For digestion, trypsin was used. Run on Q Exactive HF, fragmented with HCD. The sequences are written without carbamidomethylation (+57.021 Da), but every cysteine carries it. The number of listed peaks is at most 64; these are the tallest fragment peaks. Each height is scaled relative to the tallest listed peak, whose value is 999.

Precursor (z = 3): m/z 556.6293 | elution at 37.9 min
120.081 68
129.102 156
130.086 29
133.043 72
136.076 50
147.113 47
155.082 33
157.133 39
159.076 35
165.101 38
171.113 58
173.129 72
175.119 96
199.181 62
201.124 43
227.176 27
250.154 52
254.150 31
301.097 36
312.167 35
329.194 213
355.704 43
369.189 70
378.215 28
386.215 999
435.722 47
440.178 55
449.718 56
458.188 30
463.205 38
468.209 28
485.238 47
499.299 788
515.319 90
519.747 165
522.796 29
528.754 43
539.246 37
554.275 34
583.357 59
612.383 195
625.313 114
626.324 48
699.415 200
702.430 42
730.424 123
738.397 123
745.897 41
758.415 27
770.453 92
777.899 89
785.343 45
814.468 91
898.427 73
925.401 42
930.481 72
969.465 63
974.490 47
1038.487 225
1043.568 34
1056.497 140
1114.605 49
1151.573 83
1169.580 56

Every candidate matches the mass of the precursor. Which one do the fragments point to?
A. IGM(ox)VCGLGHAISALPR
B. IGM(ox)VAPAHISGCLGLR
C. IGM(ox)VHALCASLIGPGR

C = IGM(ox)VHALCASLIGPGR.

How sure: 0.99
Peak labels: 133.04 = imm C(cam); 155.08 = int(GP); 159.08 = int(AS); 165.10 = y3++; 171.11 = b2; 173.13 = int(SL-CO); 175.12 = y1; 199.18 = int(LI-CO); 201.12 = int(SL); 227.18 = int(LI); 250.15 = y5++; 254.15 = b3-CH4SO; 312.17 = y3-NH3; 329.19 = y3; 369.19 = y4-NH3; 386.22 = y4; 449.72 = b8++; 485.24 = b9++; 499.30 = y5; 519.75 = b10-H2O++; 528.75 = b10++; 554.28 = b5; 612.38 = y6; 625.31 = b6; 699.42 = y7; 738.40 = b7; 745.90 = y15-CH4SO++; 770.45 = y8; 777.90 = y15++; 898.43 = b8; 930.48 = y9; 969.47 = b9; 1038.49 = b10-H2O; 1043.57 = y10; 1056.50 = b10; 1114.61 = y11; 1151.57 = b11-H2O; 1169.58 = b11